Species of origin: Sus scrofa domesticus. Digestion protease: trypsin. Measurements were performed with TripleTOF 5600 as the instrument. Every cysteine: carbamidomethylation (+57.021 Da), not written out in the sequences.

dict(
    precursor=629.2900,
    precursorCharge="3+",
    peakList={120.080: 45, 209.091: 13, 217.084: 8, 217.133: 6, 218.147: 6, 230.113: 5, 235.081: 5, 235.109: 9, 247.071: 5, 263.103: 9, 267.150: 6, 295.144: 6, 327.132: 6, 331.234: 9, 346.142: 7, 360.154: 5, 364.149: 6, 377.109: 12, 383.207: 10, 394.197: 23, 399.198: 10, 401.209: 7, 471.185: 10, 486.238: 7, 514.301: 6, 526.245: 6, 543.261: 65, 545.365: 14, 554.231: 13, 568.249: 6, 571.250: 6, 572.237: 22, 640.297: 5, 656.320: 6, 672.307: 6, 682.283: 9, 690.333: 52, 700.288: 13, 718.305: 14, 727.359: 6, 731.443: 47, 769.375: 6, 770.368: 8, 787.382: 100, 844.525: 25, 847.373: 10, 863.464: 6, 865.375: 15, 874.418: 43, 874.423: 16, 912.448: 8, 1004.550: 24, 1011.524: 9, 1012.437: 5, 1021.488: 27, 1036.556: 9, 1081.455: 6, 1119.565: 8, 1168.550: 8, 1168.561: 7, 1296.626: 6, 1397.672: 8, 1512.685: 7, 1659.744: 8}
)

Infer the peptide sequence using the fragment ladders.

Precursor at m/z 629.2900 and 3+, hence neutral mass 1884.848 Da.

y series from the C-terminal end, starting value H2O + H+ (19.018):
y? 486.238: +467.220 = a stretch that the mass alone does not identify
y? 543.261: +57.023 = G
y? 690.333: +147.072 = F
y? 787.382: +97.049 = P
y? 874.418: +87.036 = S
y? 1021.488: +147.070 = F
y? 1168.550: +147.062 = F
y? 1296.626: +128.076 = Q
y? 1397.672: +101.046 = T
y? 1512.685: +115.013 = D
y? 1659.744: +147.059 = F
Going from the last y ion to the whole peptide (MH+): 226.11 = a gap, perhaps E + P

b fragments, read from the N-terminus, starting with one proton (1.007):
b? 718.305: +717.298 = a stretch that the mass alone does not identify
b? 865.375: +147.070 = F
b? 1012.437: +147.062 = F

These singly charged ions give only part of the sequence: [226.11]FDTQFFSPFG[467.220].

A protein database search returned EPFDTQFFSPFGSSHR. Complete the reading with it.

EP accounts for the 226.11 gap (calc. 226.095).
SSHR accounts for the 467.220 gap (calc. 467.224).
The whole peptide comes to 1884.843 Da, against 1884.848 measured.

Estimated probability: 99%
Assigned peaks:
486.238,y4
543.261,y5 +G
690.333,y6 +F
787.382,y7 +P
394.197,y7++
874.418,y8 +S
1021.488,y9 +F
1168.550,y10 +F
1296.626,y11 +Q
1397.672,y12 +T
1512.685,y13 +D
1659.744,y14 +F
718.305,b6
865.375,b7 +F
1012.437,b8 +F
235.109,y4-NH3++
526.245,y5-NH3
769.375,y7-H2O
770.368,y7-NH3
640.297,y11-NH3++
209.091,b2-H2O
471.185,b4-H2O
572.237,b5-H2O
700.288,b6-H2O
847.373,b7-H2O
1081.455,b9-H2O
217.084,int(DT)
230.113,int(TQ)
263.103,int(FD)
267.150,int(FF-CO)
295.144,int(FF)
346.142,int(FDT-H2O)
360.154,int(PFD)
364.149,int(FDT)
120.080,immonium F